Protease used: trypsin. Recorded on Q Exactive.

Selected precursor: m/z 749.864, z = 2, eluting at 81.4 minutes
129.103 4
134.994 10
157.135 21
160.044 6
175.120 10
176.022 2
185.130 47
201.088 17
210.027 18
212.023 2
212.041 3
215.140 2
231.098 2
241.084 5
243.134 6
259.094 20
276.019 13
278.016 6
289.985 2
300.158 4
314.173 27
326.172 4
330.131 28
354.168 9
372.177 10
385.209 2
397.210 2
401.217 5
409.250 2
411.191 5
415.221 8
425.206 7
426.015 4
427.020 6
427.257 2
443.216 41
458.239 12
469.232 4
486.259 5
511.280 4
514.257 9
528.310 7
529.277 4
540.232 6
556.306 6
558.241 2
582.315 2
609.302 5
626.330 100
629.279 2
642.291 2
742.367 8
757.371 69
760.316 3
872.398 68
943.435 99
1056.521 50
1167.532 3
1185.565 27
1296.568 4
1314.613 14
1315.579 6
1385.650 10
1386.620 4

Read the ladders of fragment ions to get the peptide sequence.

The precursor has m/z 749.864 and charge 2+, which gives a neutral mass of 1497.713 Da.

y series (read from the C-terminus; start 19.018, water plus a proton):
y1 175.120: +156.102 = R
y3 401.217: +226.097 = perhaps E + P (order unknown)
y4 458.239: +57.022 = G
y5 529.277: +71.038 = A
y6 626.330: +97.053 = P
y7 757.371: +131.041 = M
y8 872.398: +115.027 = D
y9 943.435: +71.037 = A
y10 1056.521: +113.086 = L/I
y11 1185.565: +129.044 = E
y12 1314.613: +129.048 = E
y13 1385.650: +71.037 = A
Step from the final y ion to the whole peptide (MH+): 113.07 = L/I

b series from the N-terminal end, starting value H+ (1.007):
b2 185.130: +184.123 = perhaps A + L/I (order unknown)
b3 314.173: +129.043 = E
b4 443.216: +129.043 = E
b5 556.306: +113.090 = L/I
b(n) 742.367: +186.061 = perhaps W, or A + D, or E + G (order unknown)

These singly charged ions give only part of the sequence: LAEELADMPAG{226.097}R. Mass does not tell L from I, so L stands for either.

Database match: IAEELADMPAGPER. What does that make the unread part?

PE accounts for the 226.097 gap (calc. 226.095).
Whole peptide: calculated 1497.713 Da, measured 1497.713.

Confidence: confident, 99%
Peak identities:
mz,ion
157.135,a2
175.120,y1
185.130,b2
201.088,int. AE
215.140,int. EL-28
231.098,int. EE-28
241.084,int. EE-18
243.134,int. EL
259.094,int. EE
300.158,int. LAD
314.173,b3
330.131,int. AEE
354.168,int. EEL-18
372.177,int. EEL
401.217,y3
415.221,a4
425.206,b4-18
443.216,b4
458.239,y4
528.310,a5
529.277,y5
556.306,b5
609.302,y6-17
626.330,y6
742.367,b7
757.371,y7
872.398,y8
943.435,y9
1056.521,y10
1185.565,y11
1314.613,y12
1385.650,y13